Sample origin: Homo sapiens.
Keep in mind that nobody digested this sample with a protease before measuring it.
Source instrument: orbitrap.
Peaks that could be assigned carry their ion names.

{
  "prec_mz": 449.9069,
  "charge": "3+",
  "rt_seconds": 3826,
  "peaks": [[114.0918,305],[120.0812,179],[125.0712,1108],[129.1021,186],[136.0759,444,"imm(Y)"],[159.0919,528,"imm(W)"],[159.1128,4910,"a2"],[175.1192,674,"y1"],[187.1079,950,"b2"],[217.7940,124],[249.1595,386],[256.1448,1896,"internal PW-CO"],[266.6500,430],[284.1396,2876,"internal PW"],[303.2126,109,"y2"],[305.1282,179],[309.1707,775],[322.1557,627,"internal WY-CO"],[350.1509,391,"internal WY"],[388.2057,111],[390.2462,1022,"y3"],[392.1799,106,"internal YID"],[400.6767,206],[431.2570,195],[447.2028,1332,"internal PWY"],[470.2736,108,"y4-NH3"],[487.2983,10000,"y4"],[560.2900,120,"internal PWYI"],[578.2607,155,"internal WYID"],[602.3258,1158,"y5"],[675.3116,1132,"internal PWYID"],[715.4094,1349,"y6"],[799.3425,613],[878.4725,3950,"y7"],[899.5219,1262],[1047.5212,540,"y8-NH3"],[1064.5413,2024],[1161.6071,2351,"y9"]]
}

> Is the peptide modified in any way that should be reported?
No, none to report.

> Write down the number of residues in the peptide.
Residue count: 11.

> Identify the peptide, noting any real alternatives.
SVPWYIDPSKR
Probability: 99%
Other possibilities: nothing close

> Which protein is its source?
Pre-mRNA-splicing factor SLU7 (SLU7, O95391), residues 69 to 79.

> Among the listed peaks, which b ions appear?
b2.

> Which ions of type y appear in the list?
y1, y2, y3, y4, y5, y6, y7 and y9.